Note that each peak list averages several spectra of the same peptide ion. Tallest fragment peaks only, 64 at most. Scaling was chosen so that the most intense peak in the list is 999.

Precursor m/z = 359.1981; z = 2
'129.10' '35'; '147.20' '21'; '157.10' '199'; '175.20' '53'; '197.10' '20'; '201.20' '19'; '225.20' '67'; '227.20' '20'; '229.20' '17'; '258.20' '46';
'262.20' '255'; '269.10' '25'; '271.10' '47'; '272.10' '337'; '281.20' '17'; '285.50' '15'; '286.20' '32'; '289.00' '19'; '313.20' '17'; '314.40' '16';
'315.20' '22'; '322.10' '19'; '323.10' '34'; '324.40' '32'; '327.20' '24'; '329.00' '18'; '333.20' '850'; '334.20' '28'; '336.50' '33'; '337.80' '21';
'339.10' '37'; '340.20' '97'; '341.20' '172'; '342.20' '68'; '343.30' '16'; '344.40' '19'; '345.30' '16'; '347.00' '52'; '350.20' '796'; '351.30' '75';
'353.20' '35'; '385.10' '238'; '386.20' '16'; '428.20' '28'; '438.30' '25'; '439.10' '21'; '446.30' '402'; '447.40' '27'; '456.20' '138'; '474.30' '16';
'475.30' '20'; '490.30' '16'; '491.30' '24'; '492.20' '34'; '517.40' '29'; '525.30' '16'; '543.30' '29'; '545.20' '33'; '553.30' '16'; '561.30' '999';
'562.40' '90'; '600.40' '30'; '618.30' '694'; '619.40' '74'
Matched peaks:
175.20: y1
262.20: y2
333.20: y3
446.30: y4
561.30: y5
618.30: y6
157.10: b2
272.10: b3
385.10: b4
456.20: b5
315.20: y3-H2O
600.40: y6-H2O
438.30: b5-H2O
129.10: a2
350.20: precursor-H2O++
386.20: b4 M+1
447.40: y4 M+1
562.40: y5 M+1
619.40: y6 M+1
Call: VGDLASR (confidence 0.99)
PTMs: none | Chemical formula: C29H52N10O11 | Explained intensity: 78% | Backbone bonds with an ion: 6 of 6 | Organism: Schizosaccharomyces pombe | Residues the ladder does not order: none

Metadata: This one is from Schizosaccharomyces pombe. For these spectra the fragmentation method was CID. Low-resolution MS/MS; allow 0.5 m/z on fragment masses.